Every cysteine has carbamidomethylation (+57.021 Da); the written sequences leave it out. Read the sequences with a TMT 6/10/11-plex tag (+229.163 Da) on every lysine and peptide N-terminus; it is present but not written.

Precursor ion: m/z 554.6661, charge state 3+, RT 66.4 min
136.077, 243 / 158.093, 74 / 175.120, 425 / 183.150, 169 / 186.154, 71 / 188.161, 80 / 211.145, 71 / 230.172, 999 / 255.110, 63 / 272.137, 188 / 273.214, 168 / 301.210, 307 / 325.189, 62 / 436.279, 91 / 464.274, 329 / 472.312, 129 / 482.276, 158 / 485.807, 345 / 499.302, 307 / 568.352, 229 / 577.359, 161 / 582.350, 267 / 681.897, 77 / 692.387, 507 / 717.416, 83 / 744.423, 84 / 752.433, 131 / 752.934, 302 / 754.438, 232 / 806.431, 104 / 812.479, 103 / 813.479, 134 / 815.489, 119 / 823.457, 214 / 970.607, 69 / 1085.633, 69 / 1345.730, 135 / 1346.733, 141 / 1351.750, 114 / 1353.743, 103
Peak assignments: [(230.17, "whole tag"), (692.39, "b4"), (175.12, "y1"), (485.81, "y6^2"), (464.27, "b2"), (301.21, "b1"), (499.30, "y4"), (582.35, "b6^2"), (136.08, "immonium Y"), (272.14, "y2-NH3"), (183.15, "internal-PI-CO"), (273.21, "a1"), (577.36, "b3"), (482.28, "y4-NH3"), (472.31, "internal-NK"), (806.43, "b5"), (436.28, "a2"), (158.09, "y1-NH3"), (211.15, "internal-PI"), (970.61, "y6"), (1085.63, "y7"), (325.19, "internal-PIN")]
Suggested sequence: AYLDNKPINR (0.99)
Modified residues: only the fixed ones
Formula: C69[13C]8H126N18[15N]2O20
Monoisotopic mass: 1660.9666 Da
Precursor error: +5.9 ppm
Bonds covered: 7 of 9
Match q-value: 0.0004
From protein: D-isomer specific 2-hydroxyacid dehydrogenase NAD-binding (Dhaf_2079, B8FRX8)
Residues: 306-315
Organism: Desulfitobacterium hafniense

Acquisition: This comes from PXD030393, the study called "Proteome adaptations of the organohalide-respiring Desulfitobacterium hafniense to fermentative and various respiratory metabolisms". The origin of the sample is Desulfitobacterium hafniense DCB-2. Conditions of this sample: strain: DCB-2; material: cells; extract: OFF-Gel peptide fraction; fraction: 12. The peptides come from proteins digested with trypsin. For these measurements the instrument was Orbitrap Fusion Lumos and fragmentation was done by HCD.